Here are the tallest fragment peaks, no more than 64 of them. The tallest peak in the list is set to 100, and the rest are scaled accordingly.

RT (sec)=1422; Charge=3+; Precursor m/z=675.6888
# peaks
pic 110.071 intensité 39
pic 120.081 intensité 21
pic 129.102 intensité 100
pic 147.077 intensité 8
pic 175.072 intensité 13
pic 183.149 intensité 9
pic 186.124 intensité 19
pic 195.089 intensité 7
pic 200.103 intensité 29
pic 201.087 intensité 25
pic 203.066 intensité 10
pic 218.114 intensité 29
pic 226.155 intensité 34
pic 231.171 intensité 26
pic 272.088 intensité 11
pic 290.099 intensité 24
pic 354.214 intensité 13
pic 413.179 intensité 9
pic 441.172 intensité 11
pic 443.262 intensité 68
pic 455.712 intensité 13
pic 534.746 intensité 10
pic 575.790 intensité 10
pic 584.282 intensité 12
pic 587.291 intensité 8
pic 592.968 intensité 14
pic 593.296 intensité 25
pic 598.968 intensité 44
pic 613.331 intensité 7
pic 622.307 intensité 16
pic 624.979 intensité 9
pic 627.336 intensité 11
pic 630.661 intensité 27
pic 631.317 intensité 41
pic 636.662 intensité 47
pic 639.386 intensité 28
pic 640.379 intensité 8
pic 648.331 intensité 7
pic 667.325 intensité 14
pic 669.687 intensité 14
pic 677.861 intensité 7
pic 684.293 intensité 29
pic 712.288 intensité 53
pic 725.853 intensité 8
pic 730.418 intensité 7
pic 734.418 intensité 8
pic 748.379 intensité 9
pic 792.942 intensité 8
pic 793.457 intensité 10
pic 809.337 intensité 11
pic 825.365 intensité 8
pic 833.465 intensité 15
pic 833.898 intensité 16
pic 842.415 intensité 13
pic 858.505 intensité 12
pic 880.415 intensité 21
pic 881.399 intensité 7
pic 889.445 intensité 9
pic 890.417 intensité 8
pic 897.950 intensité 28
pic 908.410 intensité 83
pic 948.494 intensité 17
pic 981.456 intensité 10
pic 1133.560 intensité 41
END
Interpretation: DSTHGKFHGTVKAENGKLV
Confidence: secure, 99%
Monoisotopic mass: 2024.0439 Da
Intensity explained: 21%
Bond coverage: 9 of 18
From protein: Glyceraldehyde-3-phosphate dehydrogenase (GAPDH, P04406)
Location: 50-68
Organism: Homo sapiens
Order taken from the database: D1-S2, T3-H4, G5-H8, G9-T10, A13-E14, N15-G16, L18-V19
Fragment assignments: 110.071 -> imm H | 120.081 -> imm F | 175.072 -> a(2) | 203.066 -> b(2) | 231.171 -> y(2) | 413.179 -> a(4) | 441.172 -> b(4) | 455.712 -> b(8) 2+ | 534.746 -> b(10) 2+ | 584.282 -> b(11) 2+ | 648.331 -> b(12) 2+ | 669.687 -> precursor-H2O 3+ | 730.418 -> y(7) | 748.379 -> b(14) 2+ | 792.942 -> y(15) 2+ | 833.898 -> b(16) 2+ | 858.505 -> y(8) | 889.445 -> b(17)-NH3 2+ | 897.950 -> b(17) 2+
Looks chimeric with: SSDLDGHPVPKQA (2+), giving 218.114 -> y(2) | 290.099 -> b(3) | 443.262 -> y(4) | 639.386 -> y(6) | 712.288 -> b(7) | 833.465 -> y(8) | 908.410 -> b(9) | 948.494 -> y(9) | 1133.560 -> b(11)

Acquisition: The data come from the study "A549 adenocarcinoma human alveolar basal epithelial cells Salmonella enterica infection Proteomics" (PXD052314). The study's record names Escherichia coli and Homo sapiens. The study asks whether proteasome-derived peptides act as antimicrobial defense peptides and how proteasome composition changes during bacterial infection. A549 lung epithelial cells were infected with Salmonella enterica for 1 or 4 hours in triplicate and analysed by whole-cell shotgun proteomics, peptidomics of proteasome-derived peptides (MAPP) and proteasome pull-down proteomics. Sample conditions: strain: A549; material: cells. No enzymatic digestion preceded the measurement of these peptides. Instrument = Orbitrap Exploris 480; fragmentation = HCD.